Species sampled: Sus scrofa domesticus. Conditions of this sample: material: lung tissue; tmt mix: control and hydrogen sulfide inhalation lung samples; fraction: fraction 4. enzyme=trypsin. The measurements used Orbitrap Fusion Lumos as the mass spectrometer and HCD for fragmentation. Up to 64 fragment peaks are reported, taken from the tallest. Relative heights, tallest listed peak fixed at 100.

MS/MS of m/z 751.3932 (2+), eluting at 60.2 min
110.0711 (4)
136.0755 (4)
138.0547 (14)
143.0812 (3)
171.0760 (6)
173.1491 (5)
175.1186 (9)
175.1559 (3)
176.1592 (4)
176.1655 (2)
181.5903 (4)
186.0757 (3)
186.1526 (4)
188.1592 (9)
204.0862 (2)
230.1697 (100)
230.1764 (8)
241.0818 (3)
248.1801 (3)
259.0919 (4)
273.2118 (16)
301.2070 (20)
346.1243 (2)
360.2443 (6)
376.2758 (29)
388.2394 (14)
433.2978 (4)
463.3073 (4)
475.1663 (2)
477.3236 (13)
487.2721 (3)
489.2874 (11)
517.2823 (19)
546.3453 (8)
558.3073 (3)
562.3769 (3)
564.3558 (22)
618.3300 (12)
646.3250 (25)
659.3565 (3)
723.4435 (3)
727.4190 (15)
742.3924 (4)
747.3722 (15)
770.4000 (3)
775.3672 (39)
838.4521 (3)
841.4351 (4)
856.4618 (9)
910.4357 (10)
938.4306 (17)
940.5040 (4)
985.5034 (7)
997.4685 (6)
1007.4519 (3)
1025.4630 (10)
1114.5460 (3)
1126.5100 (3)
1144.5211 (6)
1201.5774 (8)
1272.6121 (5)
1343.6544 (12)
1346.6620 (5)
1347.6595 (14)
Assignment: [+229.1629]-ASEEEYSTK[+229.1629] - near certain, 99%
Mods: a TMT 6/10/11-plex tag on the N-terminus and a TMT 6/10/11-plex tag on K9
Elemental formula: C59[13C]8H106N12[15N]2O24
Calculated monoisotopic mass: 1500.7713 Da
Error: +0.3 ppm
Explained intensity: 74%
Cleavages seen: 8 of 8
Measured neutral mass: 1500.772 Da
Residues whose order the peaks leave open: none
Assignments: 136.0755: imm(Y) | 230.1697: tag ion | 241.0818: internal EE-18 | 259.0919: internal EE | 273.2118: a(1) | 301.2070: b(1) | 346.1243: internal SEE | 360.2443: a(2) | 376.2758: y(1) | 388.2394: b(2) | 475.1663: internal SEEE | 477.3236: y(2) | 489.2874: a(3) | 517.2823: b(3) | 546.3453: y(3)-18 | 564.3558: y(3) | 618.3300: a(4) | 646.3250: b(4) | 727.4190: y(4) | 742.3924: p-18^2 | 747.3722: a(5) | 775.3672: b(5) | 838.4521: y(5)-18 | 856.4618: y(5) | 910.4357: a(6) | 938.4306: b(6) | 985.5034: y(6) | 997.4685: a(7) | 1007.4519: b(7)-18 | 1025.4630: b(7) | 1114.5460: y(7) | 1126.5100: b(8) | 1201.5774: y(8)